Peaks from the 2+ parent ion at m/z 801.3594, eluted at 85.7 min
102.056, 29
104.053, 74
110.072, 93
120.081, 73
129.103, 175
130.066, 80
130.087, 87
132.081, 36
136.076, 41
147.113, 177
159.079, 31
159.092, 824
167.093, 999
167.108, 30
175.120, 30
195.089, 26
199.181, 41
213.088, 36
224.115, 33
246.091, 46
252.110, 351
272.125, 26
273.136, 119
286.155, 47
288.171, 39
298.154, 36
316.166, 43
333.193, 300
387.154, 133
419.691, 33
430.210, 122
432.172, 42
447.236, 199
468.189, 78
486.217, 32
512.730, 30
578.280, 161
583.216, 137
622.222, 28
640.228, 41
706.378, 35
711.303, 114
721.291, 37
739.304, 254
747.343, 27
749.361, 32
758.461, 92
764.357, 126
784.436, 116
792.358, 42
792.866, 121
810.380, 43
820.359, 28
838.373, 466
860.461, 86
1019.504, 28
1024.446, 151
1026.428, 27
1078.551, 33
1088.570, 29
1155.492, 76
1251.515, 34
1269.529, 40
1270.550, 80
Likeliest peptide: H[+57.0215]GTDDGVVWMNWK
Certainty: 0.45
Lower-ranked matches: [+57.0215]-HGTDDGVVWMNWK (0.40)
Same sequence; the site is what is uncertain.
Protein: Fibrinogen beta chain (FGB, P02675)
Peak labels for the first candidate:
- 167.09: a1
- 159.09: W immonium
- 838.37: b8
- 252.11: b2
- 333.19: y2
- 739.30: b7
- 447.24: y3
- 147.11: y1
- 129.10: y1-H2O
- 578.28: y4
- 1024.45: b9
- 583.22: b5
- 387.15: internal DDGV
- 764.36: y5
- 430.21: y3-NH3
- 711.30: a7
- 110.07: H immonium
- 130.09: y1-NH3
- 468.19: b4
- 1155.49: b10
- 104.05: M immonium
- 286.16: internal VW
- 246.09: internal MN
- 810.38: a8
- 316.17: y2-NH3
- 792.36: prec-H2O++
- 432.17: internal WMN
- 640.23: b6
- 1269.53: b11
- 721.29: b7-H2O
- 1251.52: b11-H2O
- 419.69: b8++
- 224.12: a2
- 512.73: b9++
- 1019.50: y8
- 820.36: b8-H2O
- 622.22: b6-H2O
- 272.13: internal DGV

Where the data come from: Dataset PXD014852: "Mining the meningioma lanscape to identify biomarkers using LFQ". The sample was prepared from Homo sapiens. Snap-frozen tissue washed in PBS, lysed in 8 M urea with sonication, trypsin digested, C18 cleanup; 1 µg peptides on nano-LC Q Exactive, 240 min gradient, label-free DDA. Conditions of this sample: material: brain tumor tissue; clinical group: meningioma. For digestion, trypsin was used. Instrument and fragmentation method: Q Exactive, HCD.